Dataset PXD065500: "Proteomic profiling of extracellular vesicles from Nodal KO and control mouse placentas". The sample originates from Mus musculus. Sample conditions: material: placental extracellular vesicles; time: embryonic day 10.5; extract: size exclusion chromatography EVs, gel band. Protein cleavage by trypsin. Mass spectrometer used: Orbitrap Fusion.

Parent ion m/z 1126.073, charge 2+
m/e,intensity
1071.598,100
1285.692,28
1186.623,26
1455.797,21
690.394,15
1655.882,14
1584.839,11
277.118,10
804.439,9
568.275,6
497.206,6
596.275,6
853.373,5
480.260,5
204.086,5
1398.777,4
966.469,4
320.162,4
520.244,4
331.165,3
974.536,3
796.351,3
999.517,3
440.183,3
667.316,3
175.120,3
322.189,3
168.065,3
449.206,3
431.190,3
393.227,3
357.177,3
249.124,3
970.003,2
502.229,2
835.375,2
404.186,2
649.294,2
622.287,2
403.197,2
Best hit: FEYGVAEGIVDPGLNPISAFR (99%)
Theoretical neutral mass: 2250.1321 Da | Cleavages seen: 17 of 20 | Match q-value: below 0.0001 | Source protein: Alpha-1,3-mannosyl-glycoprotein 4-beta-N-acetylglucosaminyltransferase A (Mgat4a, Q812G0) | Protein positions: 492-512 | Order taken from the database: F1-E2, G13-L14, P16-I17
Peak assignments: y1 at 175.120, a2 at 249.124, b2 at 277.118, int(YGV) at 320.162, y2 at 322.189, int(GVAE) at 357.177, y3 at 393.227, b3 at 440.183, int(EYGV) at 449.206, y4 at 480.260, b4 at 497.206, a5 at 568.275, b5 at 596.275, b6-H2O at 649.294, b6 at 667.316, y6 at 690.394, b7 at 796.351, y7 at 804.439, b8-H2O at 835.375, b8 at 853.373, b9 at 966.469, y9 at 974.536, y10 at 1071.598, y11 at 1186.623, y12 at 1285.692, y13 at 1398.777, y14 at 1455.797, y15 at 1584.839, y16 at 1655.882